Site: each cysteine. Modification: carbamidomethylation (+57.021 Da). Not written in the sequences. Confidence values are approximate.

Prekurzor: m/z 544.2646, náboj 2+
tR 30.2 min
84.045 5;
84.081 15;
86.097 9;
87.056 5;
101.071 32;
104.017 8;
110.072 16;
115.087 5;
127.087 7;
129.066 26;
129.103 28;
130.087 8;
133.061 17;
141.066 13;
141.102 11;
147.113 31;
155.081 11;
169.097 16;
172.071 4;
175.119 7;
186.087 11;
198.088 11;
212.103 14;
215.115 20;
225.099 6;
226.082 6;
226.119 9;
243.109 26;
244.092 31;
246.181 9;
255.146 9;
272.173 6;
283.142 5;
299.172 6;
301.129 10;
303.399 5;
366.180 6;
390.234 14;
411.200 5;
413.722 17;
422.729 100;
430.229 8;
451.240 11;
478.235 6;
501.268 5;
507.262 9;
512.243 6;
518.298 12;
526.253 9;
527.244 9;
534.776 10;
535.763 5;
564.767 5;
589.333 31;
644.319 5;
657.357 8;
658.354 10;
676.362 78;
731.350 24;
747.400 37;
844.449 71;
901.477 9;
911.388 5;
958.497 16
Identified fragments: 147.113 (y1 +K), 246.181 (y2 +V), 507.262 (y4 +CT), 644.319 (y5 +H), 731.350 (y6 +S), 366.180 (y6++), 244.092 (b2 +DQ), 129.103 (y1-H2O), 130.087 (y1-NH3), 478.235 (y8-NH3++), 226.082 (b2-H2O), 84.045 (Imm-Q-NH3), 84.081 (Imm-K-NH3), 86.097 (Imm-L/I), 101.071 (Imm-Q), 110.072 (Imm-H)
Candidates, best first: {"DQISHCTVK": "high"}
Calculated monoisotopic mass: 1086.5128 Da; Precursor error: +1.7 ppm; Source protein: E3 ubiquitin-protein ligase TRIM9 (TRIM9, Q9C026); Observed mass: 1086.515 Da; Residues whose order the peaks leave open: D1-Q2, C6-T7

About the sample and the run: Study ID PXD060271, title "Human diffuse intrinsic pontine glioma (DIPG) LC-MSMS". Taxonomy: Homo sapiens. Protease used: trypsin. Fragment spectra were generated by HCD and measured on Q Exactive HF.